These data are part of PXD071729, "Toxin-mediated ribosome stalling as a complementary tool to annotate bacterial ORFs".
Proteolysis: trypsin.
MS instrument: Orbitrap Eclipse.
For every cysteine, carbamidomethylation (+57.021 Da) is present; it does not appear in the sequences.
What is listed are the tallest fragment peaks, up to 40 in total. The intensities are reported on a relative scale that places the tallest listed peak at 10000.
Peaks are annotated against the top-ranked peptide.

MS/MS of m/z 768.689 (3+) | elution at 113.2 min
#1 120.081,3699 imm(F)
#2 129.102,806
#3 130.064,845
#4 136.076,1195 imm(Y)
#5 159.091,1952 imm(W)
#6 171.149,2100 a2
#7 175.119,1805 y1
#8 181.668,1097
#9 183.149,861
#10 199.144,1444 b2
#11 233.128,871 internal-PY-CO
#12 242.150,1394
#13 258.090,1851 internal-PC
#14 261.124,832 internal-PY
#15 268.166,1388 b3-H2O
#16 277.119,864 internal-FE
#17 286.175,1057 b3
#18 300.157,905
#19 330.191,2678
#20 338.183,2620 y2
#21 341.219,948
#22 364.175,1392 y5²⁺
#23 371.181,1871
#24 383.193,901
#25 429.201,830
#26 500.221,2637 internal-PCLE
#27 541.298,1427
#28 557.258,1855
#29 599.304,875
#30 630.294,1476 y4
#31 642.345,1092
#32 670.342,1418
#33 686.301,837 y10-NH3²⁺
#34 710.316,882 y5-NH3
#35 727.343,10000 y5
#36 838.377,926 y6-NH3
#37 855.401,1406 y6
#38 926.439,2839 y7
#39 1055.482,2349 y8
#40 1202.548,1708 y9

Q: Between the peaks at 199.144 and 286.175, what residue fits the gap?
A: The interval measures 87.031 and matches serine (S), residue mass 87.032.

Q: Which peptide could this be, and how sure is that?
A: VVSMPCLEWFEAQPYEYR
Chance of being right: 99%

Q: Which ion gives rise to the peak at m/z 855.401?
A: m/z 855.401 is assigned as y6, that is, the last 6 residues (QPYEYR), charge 1+.

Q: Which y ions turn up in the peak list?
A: y1, y2, y4, y5, y6, y7, y8 and y9.